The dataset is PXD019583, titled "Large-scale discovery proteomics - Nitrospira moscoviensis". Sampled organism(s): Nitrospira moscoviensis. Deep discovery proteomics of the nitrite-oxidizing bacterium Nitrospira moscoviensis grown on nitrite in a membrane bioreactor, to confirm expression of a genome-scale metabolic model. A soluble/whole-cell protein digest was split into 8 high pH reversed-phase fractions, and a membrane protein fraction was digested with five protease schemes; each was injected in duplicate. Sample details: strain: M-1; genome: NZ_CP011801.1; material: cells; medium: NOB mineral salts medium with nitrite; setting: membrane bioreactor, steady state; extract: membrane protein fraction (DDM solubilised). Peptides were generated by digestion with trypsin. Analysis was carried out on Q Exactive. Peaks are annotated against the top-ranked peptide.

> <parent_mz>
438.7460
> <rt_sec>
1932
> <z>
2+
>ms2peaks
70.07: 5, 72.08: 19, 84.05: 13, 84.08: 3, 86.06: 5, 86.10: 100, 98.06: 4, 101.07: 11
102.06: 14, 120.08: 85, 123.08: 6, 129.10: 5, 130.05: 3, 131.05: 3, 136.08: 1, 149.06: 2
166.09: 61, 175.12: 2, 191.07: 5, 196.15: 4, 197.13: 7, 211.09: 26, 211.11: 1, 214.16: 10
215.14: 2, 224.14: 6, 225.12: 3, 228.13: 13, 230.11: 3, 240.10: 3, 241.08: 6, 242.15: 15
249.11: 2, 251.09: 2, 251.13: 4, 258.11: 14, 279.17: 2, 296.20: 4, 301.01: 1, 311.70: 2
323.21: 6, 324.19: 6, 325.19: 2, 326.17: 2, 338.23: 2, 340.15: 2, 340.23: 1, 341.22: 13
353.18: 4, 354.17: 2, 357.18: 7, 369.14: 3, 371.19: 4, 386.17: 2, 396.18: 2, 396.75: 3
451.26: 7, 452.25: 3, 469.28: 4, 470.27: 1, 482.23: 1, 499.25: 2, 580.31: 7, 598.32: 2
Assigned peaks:
m/z 72.08: imm. V
m/z 84.05: imm. E-H2O
m/z 86.10: imm. L/I
m/z 101.07: a1
m/z 102.06: imm. E
m/z 120.08: imm. F
m/z 166.09: y1
m/z 214.16: a2
m/z 224.14: b2-H2O
m/z 225.12: b2-NH3
m/z 228.13: int VQ
m/z 230.11: int QE-CO
m/z 240.10: int QE-H2O
m/z 242.15: b2
m/z 258.11: int QE
m/z 279.17: y2
m/z 323.21: b3-H2O
m/z 324.19: b3-NH3
m/z 341.22: b3
m/z 353.18: int QEL-H2O
m/z 357.18: int VQE
m/z 371.19: int QEL
m/z 451.26: b4-H2O
m/z 452.25: b4-NH3
m/z 469.28: b4
m/z 580.31: b5-H2O
m/z 598.32: b5
Top hit: QLVQELF, fairly confident
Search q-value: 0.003 | Protein match: Large ribosomal subunit protein uL29 (rpmC, A0A0K2GAK8) | Protein's organism: Nitrospira moscoviensis